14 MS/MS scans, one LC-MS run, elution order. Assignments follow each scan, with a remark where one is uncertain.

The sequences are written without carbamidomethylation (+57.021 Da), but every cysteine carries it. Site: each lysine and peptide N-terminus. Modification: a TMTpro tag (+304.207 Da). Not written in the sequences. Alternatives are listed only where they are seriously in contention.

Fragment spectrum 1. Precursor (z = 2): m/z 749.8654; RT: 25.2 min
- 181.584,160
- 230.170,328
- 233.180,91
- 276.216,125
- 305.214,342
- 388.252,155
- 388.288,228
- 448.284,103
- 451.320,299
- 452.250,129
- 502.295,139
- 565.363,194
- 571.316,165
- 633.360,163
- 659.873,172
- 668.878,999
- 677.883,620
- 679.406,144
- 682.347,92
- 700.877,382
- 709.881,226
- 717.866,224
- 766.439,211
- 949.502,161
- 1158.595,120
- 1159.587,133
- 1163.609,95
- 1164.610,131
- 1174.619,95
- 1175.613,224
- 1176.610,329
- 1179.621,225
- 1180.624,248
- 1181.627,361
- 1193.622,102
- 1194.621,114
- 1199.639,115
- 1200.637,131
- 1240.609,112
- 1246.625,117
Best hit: M(+15.99)NS(+79.97)SNNK
P(correct): 0.90
Other contenders: M(+15.99)NSS(+79.97)NNK (0.05)
The site of the modification is ambiguous.
Calculated monoisotopic mass: 1497.7144 Da; Precursor mass error: +1.2 ppm; Intensity explained: 26%; Cleavages seen: 5 of 6; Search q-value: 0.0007; Source protein: Uncharacterized protein (PF3D7_1206300, A0A143ZZM5); Precursor neutral mass: 1497.716 Da; Order not shown by the fragments: N2-S3
Fragment ions for the first candidate:
p-H3PO4 2+	700.877
cleaved tag	305.214
y1	451.320
p-CH4SO 2+	717.866
y4	766.439
y2	565.363
y6-H3PO4	949.502
y3	679.406
b2-CH4SO	502.295
b1	452.250

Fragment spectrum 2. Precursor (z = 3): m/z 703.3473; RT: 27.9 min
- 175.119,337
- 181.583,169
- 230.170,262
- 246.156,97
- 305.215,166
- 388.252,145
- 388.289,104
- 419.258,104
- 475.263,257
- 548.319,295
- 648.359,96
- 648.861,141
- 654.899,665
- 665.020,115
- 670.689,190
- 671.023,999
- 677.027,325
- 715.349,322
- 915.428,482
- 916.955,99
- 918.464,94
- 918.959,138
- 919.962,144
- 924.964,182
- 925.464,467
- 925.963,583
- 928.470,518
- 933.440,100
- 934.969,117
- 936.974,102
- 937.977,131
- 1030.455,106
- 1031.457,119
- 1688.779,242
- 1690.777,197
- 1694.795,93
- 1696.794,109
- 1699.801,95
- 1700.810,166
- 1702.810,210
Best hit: NKEDAEGNS(+79.97)TQAR
P(correct): 0.98
Calculated monoisotopic mass: 2107.0192 Da; Precursor mass error: +0.4 ppm; Intensity explained: 29%; Cleavages seen: 6 of 12; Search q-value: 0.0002; Source protein: Protein PFC0760c (PFC0760c, O77384); Precursor neutral mass: 2107.020 Da; Order not shown by the fragments: K2-D4, A5-E6, G7-S9, T10-Q11
Fragment ions:
y9-H3PO4	915.428
y1	175.119
y7-H3PO4	715.349
b4 2+	548.319
y4	475.263
p-H3PO4 3+	670.689
cleaved tag	305.215
b6 2+ isotope	648.861
y10-H3PO4 isotope	1031.457
y10-H3PO4	1030.455
b1	419.258
y2	246.156
b6 2+	648.359

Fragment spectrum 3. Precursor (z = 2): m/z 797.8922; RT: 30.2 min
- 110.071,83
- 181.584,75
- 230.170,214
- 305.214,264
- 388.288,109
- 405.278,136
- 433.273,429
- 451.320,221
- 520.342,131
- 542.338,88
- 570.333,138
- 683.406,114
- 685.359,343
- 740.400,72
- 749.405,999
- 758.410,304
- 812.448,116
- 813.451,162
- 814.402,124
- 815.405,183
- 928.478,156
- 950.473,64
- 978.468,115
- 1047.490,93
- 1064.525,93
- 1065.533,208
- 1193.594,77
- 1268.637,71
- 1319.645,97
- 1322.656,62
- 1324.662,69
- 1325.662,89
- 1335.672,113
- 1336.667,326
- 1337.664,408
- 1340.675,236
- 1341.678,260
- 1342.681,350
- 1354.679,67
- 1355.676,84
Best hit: QHDEYS(+79.97)K
P(correct): 0.99
Calculated monoisotopic mass: 1593.7685 Da; Precursor mass error: +0.8 ppm; Intensity explained: 31%; Cleavages seen: 5 of 6; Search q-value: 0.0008; Source protein: Nuclear polyadenylated RNA-binding protein NAB2, putative (PF3D7_0623100, C6KT67); Precursor neutral mass: 1593.770 Da; Order not shown by the fragments: Y5-S6
Fragment ions:
b1	433.273
b3	685.359
cleaved tag	305.214
y1	451.320
b2	570.333
a1	405.278
y2-H3PO4	520.342
b4	814.402
y4-H3PO4	812.448
y3-H3PO4	683.406
y6-H3PO4	1064.525
a2	542.338
Imm-H	110.071

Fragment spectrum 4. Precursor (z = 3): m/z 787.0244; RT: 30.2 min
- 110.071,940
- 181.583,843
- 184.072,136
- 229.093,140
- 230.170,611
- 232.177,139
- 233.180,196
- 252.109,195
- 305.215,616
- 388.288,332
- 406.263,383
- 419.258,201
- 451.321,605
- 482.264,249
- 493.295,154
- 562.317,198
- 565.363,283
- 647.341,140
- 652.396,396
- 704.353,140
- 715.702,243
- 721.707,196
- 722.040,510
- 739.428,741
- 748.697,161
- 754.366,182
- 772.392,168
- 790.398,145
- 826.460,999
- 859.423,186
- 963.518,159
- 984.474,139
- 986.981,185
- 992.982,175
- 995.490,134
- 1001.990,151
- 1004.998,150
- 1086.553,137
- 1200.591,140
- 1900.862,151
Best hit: TSS(+79.97)NNS(+79.97)LNNHSSSNK
P(correct): 0.98
Calculated monoisotopic mass: 2358.0499 Da; Precursor mass error: +0.6 ppm; Intensity explained: 53%; Cleavages seen: 8 of 14; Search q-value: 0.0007; Source protein: DnaJ protein, putative (PF3D7_0806500, Q8IAQ5); Precursor neutral mass: 2358.051 Da; Order not shown by the fragments: S3-N9
Fragment ions:
y5	826.460
Imm-H	110.071
y4	739.428
cleaved tag	305.215
y1	451.321
y3	652.396
b1	406.263
y2	565.363
y6 2+	482.264
b3-H3PO4	562.317
int. NH	252.109
p-H3PO4 3+	754.366
y6	963.518
b2	493.295
b5-H3PO4	790.398
int. NN	229.093

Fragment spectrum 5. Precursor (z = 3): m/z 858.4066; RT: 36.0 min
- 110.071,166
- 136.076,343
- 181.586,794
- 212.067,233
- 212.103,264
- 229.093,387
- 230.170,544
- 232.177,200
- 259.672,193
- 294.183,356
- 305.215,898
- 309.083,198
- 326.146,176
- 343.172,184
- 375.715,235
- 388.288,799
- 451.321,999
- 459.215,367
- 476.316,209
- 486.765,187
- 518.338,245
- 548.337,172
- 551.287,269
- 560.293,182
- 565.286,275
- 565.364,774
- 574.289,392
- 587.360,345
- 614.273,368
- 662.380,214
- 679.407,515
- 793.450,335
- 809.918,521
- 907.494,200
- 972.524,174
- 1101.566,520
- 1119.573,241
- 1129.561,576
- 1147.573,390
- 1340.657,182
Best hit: GRS(+79.97)YSYEPNNNNNNNK
P(correct): 0.99
Calculated monoisotopic mass: 2572.1953 Da; Precursor mass error: +1.0 ppm; Intensity explained: 59%; Cleavages seen: 8 of 15; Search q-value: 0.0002; Source protein: DEAD/DEAH box helicase, putative (PF3D7_1425400, Q8ILK9); Precursor neutral mass: 2572.198 Da; Order not shown by the fragments: G1-R2, Y4-E7, P8-N11
Fragment ions:
y1	451.321
cleaved tag	305.215
y2	565.364
b7-H3PO4	1129.561
y3	679.407
int. NN	229.093
b7 2+	614.273
b5-H2O 2+	459.215
b3-H3PO4 2+	294.183
b3-H3PO4	587.360
Imm-Y	136.076
y4	793.450
b7-H3PO4 2+	565.286
int. PN	212.103
b2	518.338
b4-H3PO4 2+	375.715
y3-NH3	662.380
y5	907.494
b2 2+	259.672
b3 2+	343.172
b9-H3PO4	1340.657
int. PNN	326.146
y2-NH3	548.337

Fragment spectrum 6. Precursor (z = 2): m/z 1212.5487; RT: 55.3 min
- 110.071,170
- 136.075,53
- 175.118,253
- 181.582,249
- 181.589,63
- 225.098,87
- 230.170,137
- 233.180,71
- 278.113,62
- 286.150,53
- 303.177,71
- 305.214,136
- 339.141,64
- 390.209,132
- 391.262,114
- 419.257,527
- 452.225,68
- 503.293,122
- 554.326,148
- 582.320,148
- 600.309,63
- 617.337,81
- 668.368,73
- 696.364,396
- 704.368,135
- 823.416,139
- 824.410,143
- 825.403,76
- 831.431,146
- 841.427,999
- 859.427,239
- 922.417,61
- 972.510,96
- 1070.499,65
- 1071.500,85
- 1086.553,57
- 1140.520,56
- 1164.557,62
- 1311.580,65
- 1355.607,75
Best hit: NYNYLNTS(+79.97)NDHSNLSQR
P(correct): 0.60
Other contenders: NYNYLNT(+79.97)SNDHSNLSQR (0.35)
The site of the modification is ambiguous.
Source protein: Uncharacterized protein (PF3D7_0514900, Q8I3V9); Precursor neutral mass: 2423.083 Da
Fragment ions for the first candidate:
y7	841.427
b1	419.257
b3	696.364
y1	175.118
b4	859.427
Imm-H	110.071
a2	554.326
b2	582.320
a4	831.431
y7-H2O	823.416
cleaved tag	305.214
y6	704.368
y3	390.209
y4	503.293
a1	391.262
b5	972.510
int. HS	225.098
y9 isotope	1071.500
y5	617.337
a3	668.368
y2	303.177
int. HSNL	452.225
y9	1070.499
int. HSN	339.141
y5-NH3	600.309
int. YN	278.113
b6	1086.553
y2-NH3	286.150
Imm-Y	136.075

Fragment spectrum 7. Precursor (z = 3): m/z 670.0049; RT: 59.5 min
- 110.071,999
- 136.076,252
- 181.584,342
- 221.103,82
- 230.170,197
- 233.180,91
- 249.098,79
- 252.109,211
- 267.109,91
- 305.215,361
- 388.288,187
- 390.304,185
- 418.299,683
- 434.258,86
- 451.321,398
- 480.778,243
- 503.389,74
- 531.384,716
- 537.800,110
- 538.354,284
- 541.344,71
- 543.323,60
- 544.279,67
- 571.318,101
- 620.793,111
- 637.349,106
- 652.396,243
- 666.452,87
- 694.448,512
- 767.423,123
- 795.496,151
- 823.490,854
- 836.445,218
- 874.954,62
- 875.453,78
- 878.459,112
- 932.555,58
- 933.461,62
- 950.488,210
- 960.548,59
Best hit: LIYEHNS(+79.97)DNSK
P(correct): 0.99
Calculated monoisotopic mass: 2006.9960 Da; Precursor mass error: -1.5 ppm; Intensity explained: 82%; Cleavages seen: 10 of 10; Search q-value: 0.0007; Source protein: Exonuclease 1 (PF3D7_1003700, Q8IK00); Precursor neutral mass: 2006.993 Da; Order not shown by the fragments: none
Fragment ions:
Imm-H	110.071
b4	823.490
b2	531.384
b1	418.299
b3	694.448
y1	451.321
cleaved tag	305.215
y2	538.354
Imm-Y	136.076
b5 2+	480.778
y3	652.396
y5-H3PO4	836.445
int. HN	252.109
y6-H3PO4	950.488
a1	390.304
a4	795.496
y4	767.423
b6 2+	537.800
p-H3PO4 3+	637.349
int. EH	267.109
a3	666.452
int. EH-H2O	249.098
a2	503.389
y7-H3PO4 2+	544.279
b5	960.548
a5	932.555

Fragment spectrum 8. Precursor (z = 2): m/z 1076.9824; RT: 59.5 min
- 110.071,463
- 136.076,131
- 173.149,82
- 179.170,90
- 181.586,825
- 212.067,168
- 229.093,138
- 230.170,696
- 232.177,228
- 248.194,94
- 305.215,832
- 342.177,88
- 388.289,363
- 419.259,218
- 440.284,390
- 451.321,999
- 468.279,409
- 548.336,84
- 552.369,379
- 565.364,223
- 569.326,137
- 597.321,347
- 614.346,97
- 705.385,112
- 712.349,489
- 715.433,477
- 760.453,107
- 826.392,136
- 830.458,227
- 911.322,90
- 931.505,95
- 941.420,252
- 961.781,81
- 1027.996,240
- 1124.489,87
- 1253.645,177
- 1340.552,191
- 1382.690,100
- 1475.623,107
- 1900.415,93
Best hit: YEDNDS(+79.97)NTDYTK
P(correct): 0.98
Calculated monoisotopic mass: 2151.9495 Da; Precursor mass error: +0.4 ppm; Intensity explained: 55%; Cleavages seen: 10 of 11; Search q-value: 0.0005; Source protein: Calponin homology domain-containing protein, putative (PF3D7_1447800, Q8IKZ7); Precursor neutral mass: 2151.950 Da; Order not shown by the fragments: S6-N7
Fragment ions:
y1	451.321
cleaved tag	305.215
b3	712.349
y3	715.433
b1	468.279
a1	440.284
y2	552.369
b2	597.321
b5	941.420
p-H3PO4 2+	1027.996
y4	830.458
b9-H3PO4	1340.552
a2	569.326
b4	826.392
Imm-Y	136.076
y5	931.505
b7-H3PO4	1124.489

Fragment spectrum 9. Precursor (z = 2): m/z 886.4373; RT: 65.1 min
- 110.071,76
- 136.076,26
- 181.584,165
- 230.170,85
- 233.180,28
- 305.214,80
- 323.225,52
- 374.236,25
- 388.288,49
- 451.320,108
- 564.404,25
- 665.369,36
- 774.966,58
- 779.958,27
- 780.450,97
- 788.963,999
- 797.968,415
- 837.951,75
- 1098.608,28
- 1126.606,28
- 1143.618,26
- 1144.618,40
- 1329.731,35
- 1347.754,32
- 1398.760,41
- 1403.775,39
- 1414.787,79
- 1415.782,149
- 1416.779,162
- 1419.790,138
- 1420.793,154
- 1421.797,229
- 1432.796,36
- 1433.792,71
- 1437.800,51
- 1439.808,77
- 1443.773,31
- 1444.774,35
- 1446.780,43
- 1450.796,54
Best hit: S(+79.97)YSRSY(+79.97)IK
P(correct): 0.20
Other contenders: S(+79.97)YSRS(+79.97)YIK (0.20); S(+79.97)YS(+79.97)RSYIK (0.15); S(+79.97)Y(+79.97)SRSYIK (0.10)
The site of the modification is ambiguous.
Precursor neutral mass: 1770.860 Da
Fragment ions for the first candidate:
y1	451.320
cleaved tag	305.214
Imm-Y	136.076
y2	564.404

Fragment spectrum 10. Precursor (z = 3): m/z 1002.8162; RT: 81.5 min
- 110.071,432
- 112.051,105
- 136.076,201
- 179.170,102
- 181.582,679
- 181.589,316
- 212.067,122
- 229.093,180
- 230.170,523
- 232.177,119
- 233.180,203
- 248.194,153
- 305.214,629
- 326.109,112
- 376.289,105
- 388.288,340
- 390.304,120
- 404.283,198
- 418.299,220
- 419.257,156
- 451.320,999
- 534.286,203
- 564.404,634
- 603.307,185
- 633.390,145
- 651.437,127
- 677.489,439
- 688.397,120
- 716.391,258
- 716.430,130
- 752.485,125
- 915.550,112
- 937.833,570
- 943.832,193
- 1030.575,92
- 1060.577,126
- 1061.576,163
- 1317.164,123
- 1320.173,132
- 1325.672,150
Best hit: LTNT(+79.97)HENLLS(+79.97)DHHDYTSLK
P(correct): 0.95
Calculated monoisotopic mass: 3005.4182 Da; Precursor mass error: +2.8 ppm; Intensity explained: 40%; Cleavages seen: 8 of 18; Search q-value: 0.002; Source protein: Rhomboid-like protease (PF3D7_1411200, Q8ILY3); Precursor neutral mass: 3005.427 Da; Order not shown by the fragments: T2-N3, T4-H13
Fragment ions:
y1	451.320
y2	564.404
cleaved tag	305.214
Imm-H	110.071
b1	418.299
Imm-Y	136.076
b3	633.390
b4-H3PO4	716.430
y3	651.437
y4	752.485
a1	390.304
y5	915.550
y6	1030.575

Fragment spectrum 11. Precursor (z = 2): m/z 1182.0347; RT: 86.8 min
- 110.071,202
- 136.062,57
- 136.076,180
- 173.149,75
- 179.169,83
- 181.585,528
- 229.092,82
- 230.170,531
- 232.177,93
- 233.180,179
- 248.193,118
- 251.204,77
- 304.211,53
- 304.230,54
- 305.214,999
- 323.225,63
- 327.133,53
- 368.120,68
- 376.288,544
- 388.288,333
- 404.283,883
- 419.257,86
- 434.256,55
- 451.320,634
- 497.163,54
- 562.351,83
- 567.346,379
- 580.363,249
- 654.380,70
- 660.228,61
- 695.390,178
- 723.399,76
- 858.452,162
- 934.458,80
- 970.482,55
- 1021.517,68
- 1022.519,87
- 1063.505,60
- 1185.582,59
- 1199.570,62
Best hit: VYSSNDEY(+79.97)YYDEK
P(correct): 0.60
Other contenders: VYSS(+79.97)NDEYYYDEK (0.35)
The site of the modification is ambiguous.
Source protein: PH domain-containing protein (PF3D7_1141300, Q8IHV2); Precursor neutral mass: 2362.055 Da
Fragment ions for the first candidate:
cleaved tag	305.214
b1	404.283
y1	451.320
a1	376.288
b2	567.346
y2	580.363
Imm-Y	136.076
y3	695.390
y4	858.452
y5 isotope	1022.519
y2-H2O	562.351
b4-H2O	723.399
b3	654.380
y5	1021.517
b6	970.482
int. YY	327.133

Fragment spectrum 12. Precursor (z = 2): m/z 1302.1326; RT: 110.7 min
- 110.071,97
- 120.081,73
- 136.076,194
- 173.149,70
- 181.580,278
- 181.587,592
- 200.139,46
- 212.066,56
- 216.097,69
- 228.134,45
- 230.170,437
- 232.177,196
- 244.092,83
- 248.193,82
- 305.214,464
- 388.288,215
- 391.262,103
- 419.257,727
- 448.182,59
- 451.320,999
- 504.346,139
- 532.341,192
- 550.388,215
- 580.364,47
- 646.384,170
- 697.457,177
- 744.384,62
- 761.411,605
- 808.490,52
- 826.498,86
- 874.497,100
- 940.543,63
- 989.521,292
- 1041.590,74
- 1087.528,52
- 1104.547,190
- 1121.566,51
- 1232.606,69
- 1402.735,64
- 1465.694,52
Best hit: NLNDLDDQS(+79.97)YTNEFVK
P(correct): 0.75
Other contenders: NLNDLDDQSY(+79.97)TNEFVK (0.20)
The site of the modification is ambiguous.
Source protein: Uncharacterized protein (PF3D7_1343100, Q8IDQ8); Precursor neutral mass: 2602.251 Da
Fragment ions for the first candidate:
y1	451.320
b1	419.257
b4	761.411
cleaved tag	305.214
b6	989.521
y2	550.388
Imm-Y	136.076
b2	532.341
b7	1104.547
y3	697.457
b3	646.384
a2	504.346
a1	391.262
b5	874.497
y4	826.498
int. DQ	244.092
y6	1041.590
Imm-F	120.081
b8	1232.606
int. TN	216.097
y5	940.543
b4-NH3	744.384
y4-H2O	808.490
b7-NH3	1087.528
int. LN-CO	200.139
int. LN	228.134

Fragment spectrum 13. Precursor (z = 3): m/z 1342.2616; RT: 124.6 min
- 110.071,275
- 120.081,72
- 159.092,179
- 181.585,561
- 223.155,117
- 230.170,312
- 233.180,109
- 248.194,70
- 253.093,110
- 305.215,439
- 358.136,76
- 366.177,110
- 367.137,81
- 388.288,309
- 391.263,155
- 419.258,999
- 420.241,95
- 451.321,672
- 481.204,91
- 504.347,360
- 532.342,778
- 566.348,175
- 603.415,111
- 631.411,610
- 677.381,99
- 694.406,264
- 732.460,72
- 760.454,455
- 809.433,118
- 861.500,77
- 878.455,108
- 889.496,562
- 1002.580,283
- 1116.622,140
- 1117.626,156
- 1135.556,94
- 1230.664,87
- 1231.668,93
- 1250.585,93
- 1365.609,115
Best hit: NIVEELNNEM(+15.99)DFWQNDHIDDEQS(+79.97)DQDK
P(correct): 0.98
Calculated monoisotopic mass: 4023.7603 Da; Precursor mass error: +0.7 ppm; Intensity explained: 84%; Cleavages seen: 12 of 26; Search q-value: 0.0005; Source protein: DUF726-domain-containing protein (PF3D7_1205900, Q8I5Y6); Precursor neutral mass: 4023.763 Da; Order not shown by the fragments: E9-S23
Fragment ions:
b1	419.258
b2	532.342
y1	451.321
b3	631.411
b5	889.496
b4	760.454
cleaved tag	305.215
a2	504.347
b6	1002.580
Imm-H	110.071
y3	694.406
Imm-W	159.092
y2	566.348
b7 isotope	1117.626
a1	391.263
b7	1116.622
y4	809.433
y9-H3PO4	1365.609
a3	603.415
int. DH	253.093
int. DHI	366.177
y5-H3PO4	878.455
y3-NH3	677.381
y7-H3PO4	1135.556
b8 isotope	1231.668
y8-H3PO4	1250.585
int. DHID	481.204
b8	1230.664
int. NDH	367.137
a5	861.500
int. NNE	358.136
Imm-F	120.081
a4	732.460

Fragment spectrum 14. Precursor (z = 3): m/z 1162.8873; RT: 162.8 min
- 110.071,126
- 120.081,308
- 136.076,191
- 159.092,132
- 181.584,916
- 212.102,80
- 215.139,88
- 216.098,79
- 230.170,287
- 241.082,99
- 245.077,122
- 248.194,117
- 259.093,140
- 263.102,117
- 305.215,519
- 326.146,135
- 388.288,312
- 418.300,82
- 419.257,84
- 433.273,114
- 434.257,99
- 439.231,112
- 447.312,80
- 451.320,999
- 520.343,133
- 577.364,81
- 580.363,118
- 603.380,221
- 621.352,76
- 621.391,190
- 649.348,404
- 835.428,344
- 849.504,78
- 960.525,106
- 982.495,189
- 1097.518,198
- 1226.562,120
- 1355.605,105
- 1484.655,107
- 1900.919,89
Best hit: QSEWFDEEEIFDLPNNLEDITS(+79.97)K
P(correct): 0.98
Calculated monoisotopic mass: 3485.6413 Da; Precursor mass error: -0.3 ppm; Intensity explained: 62%; Cleavages seen: 9 of 22; Source protein: Rhoptry protein (PF3D7_1466900, Q8IKG8); Precursor neutral mass: 3485.640 Da; Order not shown by the fragments: S2-E3, I10-S22
Fragment ions:
y1	451.320
cleaved tag	305.215
b3	649.348
b4	835.428
Imm-F	120.081
b6	1097.518
y3-H3PO4	621.391
b5	982.495
int. EE	259.093
int. PNN	326.146
y2-H3PO4	520.343
Imm-W	159.092
int. DE	245.077
b7	1226.562
int. FD	263.102
b1	433.273
int. LPNN	439.231
b9	1484.655
b8	1355.605
int. EE-H2O	241.082
int. IT	215.139
int. PN	212.102
y5-H3PO4	849.504
a3	621.352

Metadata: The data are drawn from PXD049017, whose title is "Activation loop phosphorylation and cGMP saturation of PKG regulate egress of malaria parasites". Biological source: Plasmodium falciparum 3D7. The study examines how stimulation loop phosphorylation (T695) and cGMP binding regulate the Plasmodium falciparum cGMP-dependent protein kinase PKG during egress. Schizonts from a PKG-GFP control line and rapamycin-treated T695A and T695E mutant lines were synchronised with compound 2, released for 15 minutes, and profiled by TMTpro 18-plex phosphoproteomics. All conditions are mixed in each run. Sample conditions: strain: 3D7; material: schizonts; treatment: compound 2 for 2 h then washout for 15 min; extract: phosphopeptides (SMOAC TiO2 and Fe-NTA), high pH reversed-phase fraction; tmt mix: PKG-GFP control, pkg T695A and pkg T695E lines (rapamycin treated), 3 biological x 2 technical replicates; fraction: 4. Proteins were subjected to digestion with trypsin. Instrument: Orbitrap Eclipse (fragmentation by HCD).